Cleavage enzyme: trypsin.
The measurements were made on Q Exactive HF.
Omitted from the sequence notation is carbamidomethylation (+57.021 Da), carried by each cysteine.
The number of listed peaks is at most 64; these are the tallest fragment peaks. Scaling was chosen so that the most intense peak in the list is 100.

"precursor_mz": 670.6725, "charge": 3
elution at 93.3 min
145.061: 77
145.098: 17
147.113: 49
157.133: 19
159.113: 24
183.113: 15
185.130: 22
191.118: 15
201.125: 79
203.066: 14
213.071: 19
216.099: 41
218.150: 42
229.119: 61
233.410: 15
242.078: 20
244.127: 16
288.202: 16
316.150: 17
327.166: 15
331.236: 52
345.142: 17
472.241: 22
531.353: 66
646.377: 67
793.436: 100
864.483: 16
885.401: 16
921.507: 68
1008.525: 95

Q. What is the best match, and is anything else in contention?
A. LDSGVTAGDSVSGAFDSLLAK
Reliability: 99%

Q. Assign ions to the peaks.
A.
- 147.113: y1
- 218.150: y2
- 331.236: y3
- 531.353: y5
- 646.377: y6
- 793.436: y7
- 864.483: y8
- 921.507: y9
- 1008.525: y10
- 229.119: b2
- 316.150: b3
- 472.241: b5
- 885.401: b10-H2O
- 201.125: a2
- 145.061: SG internal
- 157.133: LA-CO internal
- 185.130: LA internal
- 203.066: DS internal
- 216.099: SGA internal
- 244.127: SGV internal
- 345.142: TAGD internal